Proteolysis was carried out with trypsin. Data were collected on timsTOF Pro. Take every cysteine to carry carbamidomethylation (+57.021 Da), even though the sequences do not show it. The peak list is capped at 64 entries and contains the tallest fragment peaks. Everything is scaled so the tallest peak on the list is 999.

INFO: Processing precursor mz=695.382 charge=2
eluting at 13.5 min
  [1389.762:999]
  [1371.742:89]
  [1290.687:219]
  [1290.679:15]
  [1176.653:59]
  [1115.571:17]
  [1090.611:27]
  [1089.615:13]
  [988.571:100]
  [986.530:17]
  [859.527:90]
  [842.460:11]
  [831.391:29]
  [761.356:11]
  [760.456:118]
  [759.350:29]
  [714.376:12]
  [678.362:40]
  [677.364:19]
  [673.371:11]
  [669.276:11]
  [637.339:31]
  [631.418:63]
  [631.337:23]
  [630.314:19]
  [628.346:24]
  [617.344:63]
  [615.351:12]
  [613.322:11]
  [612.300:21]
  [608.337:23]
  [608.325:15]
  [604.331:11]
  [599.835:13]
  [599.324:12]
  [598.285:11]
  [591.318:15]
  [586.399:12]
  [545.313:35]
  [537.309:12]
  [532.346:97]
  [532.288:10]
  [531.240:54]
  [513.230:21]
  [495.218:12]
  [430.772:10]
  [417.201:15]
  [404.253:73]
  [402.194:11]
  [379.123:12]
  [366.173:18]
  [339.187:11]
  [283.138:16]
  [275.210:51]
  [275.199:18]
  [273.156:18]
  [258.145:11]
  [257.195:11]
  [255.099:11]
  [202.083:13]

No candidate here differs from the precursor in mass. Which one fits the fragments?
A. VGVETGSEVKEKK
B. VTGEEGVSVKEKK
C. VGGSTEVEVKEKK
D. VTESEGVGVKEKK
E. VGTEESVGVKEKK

C, VGGSTEVEVKEKK.

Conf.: 0.99
Peak annotations: precursor at 1389.762; y12 at 1290.687; y6 at 760.456; y8 at 988.571; y4 at 532.346; y7 at 859.527; y3 at 404.253; y11^2+ at 617.344; y5 at 631.418; y10 at 1176.653; b6 at 531.240; y2 at 275.210; y9^2+ at 545.313; y12-17^2+ at 637.339; b8 at 759.350; y11-18^2+ at 608.337; b6-18 at 513.230; b7-18 at 612.300; b7 at 630.314; b11 at 1115.571; b10 at 986.530; b4-18 at 283.138; internal-STEV at 417.201; y9 at 1089.615; internal-GGS at 202.083; b12-18^2+ at 613.322; internal-KE at 258.145; b5 at 402.194